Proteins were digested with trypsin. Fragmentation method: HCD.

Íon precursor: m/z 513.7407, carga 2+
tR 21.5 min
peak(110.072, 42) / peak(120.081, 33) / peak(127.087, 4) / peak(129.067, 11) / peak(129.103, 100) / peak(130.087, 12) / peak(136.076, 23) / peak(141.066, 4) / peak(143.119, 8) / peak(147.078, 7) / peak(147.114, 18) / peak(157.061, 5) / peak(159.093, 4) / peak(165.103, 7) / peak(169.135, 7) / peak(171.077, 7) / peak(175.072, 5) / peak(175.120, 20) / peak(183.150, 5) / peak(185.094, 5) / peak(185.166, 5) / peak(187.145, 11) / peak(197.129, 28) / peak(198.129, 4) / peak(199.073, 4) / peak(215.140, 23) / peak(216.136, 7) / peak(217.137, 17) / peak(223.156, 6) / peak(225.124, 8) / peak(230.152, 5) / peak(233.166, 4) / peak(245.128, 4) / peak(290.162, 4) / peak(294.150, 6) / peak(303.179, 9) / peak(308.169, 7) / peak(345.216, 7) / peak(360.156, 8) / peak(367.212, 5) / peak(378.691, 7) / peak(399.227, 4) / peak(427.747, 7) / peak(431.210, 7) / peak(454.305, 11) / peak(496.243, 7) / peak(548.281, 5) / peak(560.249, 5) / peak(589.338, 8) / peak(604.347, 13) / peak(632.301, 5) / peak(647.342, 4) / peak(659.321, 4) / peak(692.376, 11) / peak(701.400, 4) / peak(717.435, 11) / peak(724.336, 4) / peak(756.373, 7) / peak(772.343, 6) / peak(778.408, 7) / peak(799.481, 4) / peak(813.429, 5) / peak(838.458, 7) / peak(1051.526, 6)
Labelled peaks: y1 +R (175.120); y5 (647.342); b2-H2O (199.073); immonium Y (136.076)
Suggested sequence: TDYTLEER
Certainty: good, 90%
Monoisotopic mass: 1025.4666 Da
Precursor mass error: +0.3 ppm
Share of listed intensity explained: 8%
Neutral mass: 1025.467 Da
Residues whose order the peaks leave open: T1-Y3, T4-E7